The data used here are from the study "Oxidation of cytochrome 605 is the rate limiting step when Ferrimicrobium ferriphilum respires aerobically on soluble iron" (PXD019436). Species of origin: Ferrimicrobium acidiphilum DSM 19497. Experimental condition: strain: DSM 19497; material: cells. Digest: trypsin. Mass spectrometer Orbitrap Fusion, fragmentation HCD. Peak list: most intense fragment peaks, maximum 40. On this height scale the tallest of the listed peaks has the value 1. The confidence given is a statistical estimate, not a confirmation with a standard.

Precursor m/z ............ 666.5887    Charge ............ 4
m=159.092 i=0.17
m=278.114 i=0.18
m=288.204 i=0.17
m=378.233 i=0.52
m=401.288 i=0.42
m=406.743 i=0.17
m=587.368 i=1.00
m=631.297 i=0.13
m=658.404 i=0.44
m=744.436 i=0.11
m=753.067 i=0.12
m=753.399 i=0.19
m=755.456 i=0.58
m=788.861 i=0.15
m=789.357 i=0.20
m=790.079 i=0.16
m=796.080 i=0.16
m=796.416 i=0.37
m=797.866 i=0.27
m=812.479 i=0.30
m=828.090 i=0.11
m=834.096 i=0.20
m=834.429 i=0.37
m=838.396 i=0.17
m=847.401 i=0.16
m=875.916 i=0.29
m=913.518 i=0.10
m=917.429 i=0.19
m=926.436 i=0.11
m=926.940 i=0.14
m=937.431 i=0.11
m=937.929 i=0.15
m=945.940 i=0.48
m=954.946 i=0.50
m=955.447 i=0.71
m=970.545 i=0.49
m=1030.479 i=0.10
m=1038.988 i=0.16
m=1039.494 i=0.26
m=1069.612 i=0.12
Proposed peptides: {"YNESGPHSLGVHSQTVGTGPAWILR": "very high, 99%"}
Modified residues: none | Theoretical neutral mass: 2662.3252 Da | Neutral mass: 2662.326 Da | Residues whose order the peaks leave open: S4-T15, L24-R25
Assignments:
587.368,y4
955.447,b19^2+i
755.456,y6
378.233,y6^2
954.946,b19^2
970.545,y9
945.940,b19-H2O^2
658.404,y5
401.288,y3
796.416,y23^3+i
834.429,y24^3+i
812.479,y7
875.916,b17^2
797.866,b15^2
1039.494,b21^2+i
834.096,y24^3
789.357,b15-NH3^2
917.429,b18-H2O^2
753.399,y14-NH3^2
278.114,b2
159.092,W immonium
838.396,b16-H2O^2
406.743,y7^2
288.204,y2
1038.988,b21^2
847.401,b16^2
796.080,y23^3
788.861,b15-H2O^2
926.940,b18^2+i
753.067,y22^3
1069.612,y10
926.436,b18^2
1030.479,b21-NH3^2
913.518,y8